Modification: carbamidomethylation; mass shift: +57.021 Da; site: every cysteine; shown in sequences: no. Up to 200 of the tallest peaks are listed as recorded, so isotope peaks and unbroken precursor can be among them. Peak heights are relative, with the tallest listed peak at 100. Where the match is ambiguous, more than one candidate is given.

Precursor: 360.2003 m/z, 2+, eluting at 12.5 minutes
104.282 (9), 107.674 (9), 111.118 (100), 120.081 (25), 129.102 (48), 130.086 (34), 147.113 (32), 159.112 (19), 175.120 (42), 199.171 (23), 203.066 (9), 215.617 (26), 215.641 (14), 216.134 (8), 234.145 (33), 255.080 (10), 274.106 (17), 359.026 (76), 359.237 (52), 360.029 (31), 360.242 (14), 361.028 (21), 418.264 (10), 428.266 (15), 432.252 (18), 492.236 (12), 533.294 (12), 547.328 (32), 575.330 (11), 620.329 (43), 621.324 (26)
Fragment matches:
147.11: y1+
234.15: y2+
418.26: y4+
533.29: y5+
620.33: y6+
129.10: y1-H2O+
130.09: y1-NH3+
216.13: y2-H2O+
159.11: a2+
274.11: int. SDA
Best candidate: VSDALSK
Probability correct: 0.99
Other contenders: n/a
Formula: C30H54N8O12
Calculated mass: 718.3861 Da
Mass error: -0.1 ppm
Share of listed intensity explained: 31%
Precursor neutral mass: 718.386 Da

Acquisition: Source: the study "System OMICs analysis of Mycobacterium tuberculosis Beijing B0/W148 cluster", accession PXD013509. The biological material was derived from Mycobacterium tuberculosis. Digest: trypsin. The mass spectrometer was Q Exactive.